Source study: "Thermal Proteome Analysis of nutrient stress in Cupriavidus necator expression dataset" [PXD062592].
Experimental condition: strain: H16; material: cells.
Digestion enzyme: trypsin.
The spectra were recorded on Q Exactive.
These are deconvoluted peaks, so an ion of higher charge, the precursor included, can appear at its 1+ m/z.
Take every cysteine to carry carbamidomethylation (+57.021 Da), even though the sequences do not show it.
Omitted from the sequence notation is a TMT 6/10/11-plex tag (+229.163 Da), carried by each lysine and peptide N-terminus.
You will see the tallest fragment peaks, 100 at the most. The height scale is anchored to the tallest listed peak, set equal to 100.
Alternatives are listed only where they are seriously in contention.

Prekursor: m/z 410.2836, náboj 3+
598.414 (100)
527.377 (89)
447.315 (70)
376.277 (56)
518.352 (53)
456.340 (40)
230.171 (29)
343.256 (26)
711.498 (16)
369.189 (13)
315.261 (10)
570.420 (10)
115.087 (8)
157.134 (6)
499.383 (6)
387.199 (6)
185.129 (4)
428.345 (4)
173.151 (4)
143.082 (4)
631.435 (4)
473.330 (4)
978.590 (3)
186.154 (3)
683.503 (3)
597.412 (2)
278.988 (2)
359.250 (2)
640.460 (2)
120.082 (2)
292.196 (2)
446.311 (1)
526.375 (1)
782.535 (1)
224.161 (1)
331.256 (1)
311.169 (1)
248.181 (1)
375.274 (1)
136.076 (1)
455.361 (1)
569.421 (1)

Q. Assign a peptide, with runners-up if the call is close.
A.
* LLAALAAK [99%]

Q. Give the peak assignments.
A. int(AA-CO) at 115.087, int(AA) at 143.082, int(LA-CO) at 157.134, int(LA) at 185.129, y2^2+ at 224.161, cleaved tag at 230.171, a1 at 315.261, b1 at 343.256, y1-NH3 at 359.250, y1 at 376.277, a2 at 428.345, y2 at 447.315, b2 at 456.340, a3 at 499.383, y3 at 518.352, b3 at 527.377, a4 at 570.420, b4 at 598.414, y4 at 631.435, a5 at 683.503, b5 at 711.498, b6 at 782.535

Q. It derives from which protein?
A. Large ribosomal subunit protein uL10 (rplJ, Q0K604), residues 152 to 159.

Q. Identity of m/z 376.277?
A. m/z 376.277 represents y1, namely the last residue (K), charge 1+.